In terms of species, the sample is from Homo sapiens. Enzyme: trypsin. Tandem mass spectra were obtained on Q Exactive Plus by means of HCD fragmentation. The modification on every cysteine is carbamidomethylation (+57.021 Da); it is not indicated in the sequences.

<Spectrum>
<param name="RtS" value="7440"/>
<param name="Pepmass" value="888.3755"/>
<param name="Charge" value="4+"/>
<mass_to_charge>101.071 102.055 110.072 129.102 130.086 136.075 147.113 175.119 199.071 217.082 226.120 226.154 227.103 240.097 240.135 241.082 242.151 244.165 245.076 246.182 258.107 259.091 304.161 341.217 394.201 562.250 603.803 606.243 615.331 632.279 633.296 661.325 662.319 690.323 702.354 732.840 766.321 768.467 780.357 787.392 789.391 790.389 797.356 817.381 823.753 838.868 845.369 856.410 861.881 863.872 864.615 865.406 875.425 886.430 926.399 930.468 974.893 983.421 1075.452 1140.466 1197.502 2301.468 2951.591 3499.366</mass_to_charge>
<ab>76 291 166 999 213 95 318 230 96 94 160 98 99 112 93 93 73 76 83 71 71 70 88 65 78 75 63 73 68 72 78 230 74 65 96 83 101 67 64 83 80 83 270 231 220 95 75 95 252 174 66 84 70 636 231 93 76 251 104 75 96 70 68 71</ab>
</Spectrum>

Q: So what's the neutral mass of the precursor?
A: That works out to 3549.473 Da: (m/z − 1.00728) × 4.

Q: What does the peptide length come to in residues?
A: Peptide length = 28 residues.

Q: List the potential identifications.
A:
1) RHEEQQRELEEEEENS[Phospho]DEDELDSHTMVK, probability 0.90

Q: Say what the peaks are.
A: [(147.113, "y1"), (246.182, "y2"), (615.331, "y5"), (702.354, "y6"), (817.381, "y7"), (930.468, "y8"), (603.803, "b9++"), (732.840, "b11++"), (797.356, "b12++"), (861.881, "b13++"), (926.399, "b14++"), (983.421, "b15++"), (129.102, "y1-H2O"), (130.086, "y1-NH3"), (974.893, "b15-NH3++"), (1075.452, "b17-H3PO4++"), (1197.502, "b19-H3PO4++"), (863.872, "p-H3PO4++++"), (101.071, "imm Q"), (102.055, "imm E"), (110.072, "imm H")]

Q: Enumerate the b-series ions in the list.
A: b9, b11, b12, b13, b14 and b15.